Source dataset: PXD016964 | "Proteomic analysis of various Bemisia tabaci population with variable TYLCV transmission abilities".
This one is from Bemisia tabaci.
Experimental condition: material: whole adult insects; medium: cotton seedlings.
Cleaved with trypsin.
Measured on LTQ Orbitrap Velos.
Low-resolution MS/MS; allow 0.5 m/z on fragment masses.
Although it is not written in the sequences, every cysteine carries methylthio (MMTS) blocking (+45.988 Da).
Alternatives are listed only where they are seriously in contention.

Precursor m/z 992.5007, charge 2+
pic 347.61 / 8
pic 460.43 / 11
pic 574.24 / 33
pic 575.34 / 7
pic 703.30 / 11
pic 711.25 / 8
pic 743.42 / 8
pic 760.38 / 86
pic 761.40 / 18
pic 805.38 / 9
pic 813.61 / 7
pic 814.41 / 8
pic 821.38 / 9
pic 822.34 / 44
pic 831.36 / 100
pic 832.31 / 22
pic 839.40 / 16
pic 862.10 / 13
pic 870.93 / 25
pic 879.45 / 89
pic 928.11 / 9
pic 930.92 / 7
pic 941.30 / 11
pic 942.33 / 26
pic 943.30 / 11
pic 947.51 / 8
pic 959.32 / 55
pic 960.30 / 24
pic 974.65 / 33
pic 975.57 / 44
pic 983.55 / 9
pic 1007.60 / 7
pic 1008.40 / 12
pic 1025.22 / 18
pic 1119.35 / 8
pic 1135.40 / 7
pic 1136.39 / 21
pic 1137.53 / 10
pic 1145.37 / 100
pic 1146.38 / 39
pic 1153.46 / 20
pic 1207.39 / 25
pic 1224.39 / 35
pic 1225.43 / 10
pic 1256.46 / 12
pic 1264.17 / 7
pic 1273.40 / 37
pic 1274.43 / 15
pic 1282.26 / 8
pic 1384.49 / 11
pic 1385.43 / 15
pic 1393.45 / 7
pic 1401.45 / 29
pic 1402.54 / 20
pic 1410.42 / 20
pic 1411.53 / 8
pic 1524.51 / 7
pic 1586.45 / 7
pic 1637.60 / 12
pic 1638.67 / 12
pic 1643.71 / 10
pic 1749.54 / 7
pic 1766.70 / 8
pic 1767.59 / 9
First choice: LINGGQQQWQAGENLEAK
How sure: almost certain
Modifications: none | Calculated monoisotopic mass: 1982.9810 Da | Precursor error: +2.9 ppm | Matched intensity: 83% | Cleavages seen: 14 of 17 | Precursor neutral mass: 1982.987 Da
Peak identities:
- y5, 574.24
- y5 isotope, 575.34
- y6, 703.30
- b7, 711.25
- y7, 760.38
- y7 isotope, 761.40
- b8-H2O, 821.38
- y15^2 or b8-NH3, 822.34
- y8, 831.36
- y8 isotope, 832.31
- b8, 839.40
- y16^2, 879.45
- y9-H2O, 941.30
- y9-NH3, 942.33
- y9-NH3 isotope, 943.30
- y9, 959.32
- y9 isotope, 960.30
- parent-H2O^2, 983.55
- b9-H2O, 1007.60
- b9-NH3, 1008.40
- b9, 1025.22
- b10-H2O, 1135.40
- b10-NH3, 1136.39
- b10-NH3 isotope, 1137.53
- y10, 1145.37
- y10 isotope, 1146.38
- b10, 1153.46
- b11-NH3, 1207.39
- b11, 1224.39
- b11 isotope, 1225.43
- y11-NH3, 1256.46
- y11, 1273.40
- y11 isotope, 1274.43
- y12-NH3, 1384.49
- b13-NH3, 1393.45
- y12, 1401.45
- y12 isotope, 1402.54
- b13, 1410.42
- b13 isotope, 1411.53
- b14, 1524.51
- y14, 1586.45
- b15, 1637.60
- b15 isotope, 1638.67
- y15, 1643.71
- b16-NH3, 1749.54
- b16, 1766.70
- b16 isotope, 1767.59